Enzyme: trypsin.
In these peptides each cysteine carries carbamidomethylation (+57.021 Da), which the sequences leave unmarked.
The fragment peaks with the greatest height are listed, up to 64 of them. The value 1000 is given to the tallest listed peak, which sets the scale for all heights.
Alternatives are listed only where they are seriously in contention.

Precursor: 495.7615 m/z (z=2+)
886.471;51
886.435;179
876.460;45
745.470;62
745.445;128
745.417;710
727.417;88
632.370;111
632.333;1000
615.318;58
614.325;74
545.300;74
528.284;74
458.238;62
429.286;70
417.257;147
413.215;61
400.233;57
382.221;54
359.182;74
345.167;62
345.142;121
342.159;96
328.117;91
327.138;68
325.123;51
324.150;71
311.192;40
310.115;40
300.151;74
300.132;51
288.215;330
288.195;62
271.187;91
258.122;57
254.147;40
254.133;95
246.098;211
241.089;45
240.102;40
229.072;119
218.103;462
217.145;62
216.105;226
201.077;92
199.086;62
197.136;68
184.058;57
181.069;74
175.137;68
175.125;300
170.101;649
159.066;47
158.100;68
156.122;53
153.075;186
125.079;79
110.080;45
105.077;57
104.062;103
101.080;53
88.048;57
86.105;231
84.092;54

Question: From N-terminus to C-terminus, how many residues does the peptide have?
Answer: Residue count: 8.

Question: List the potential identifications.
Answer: NMISQEIR (0.98)

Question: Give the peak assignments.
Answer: {"345.142": "internal-SQE", "359.182": "b3", "528.284": "y4-NH3", "545.300": "y4", "614.325": "y5-H2O", "615.318": "y5-NH3", "632.333": "y5", "727.417": "y6-H2O", "745.417": "y6", "876.460": "y7"}

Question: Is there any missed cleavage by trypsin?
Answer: Zero.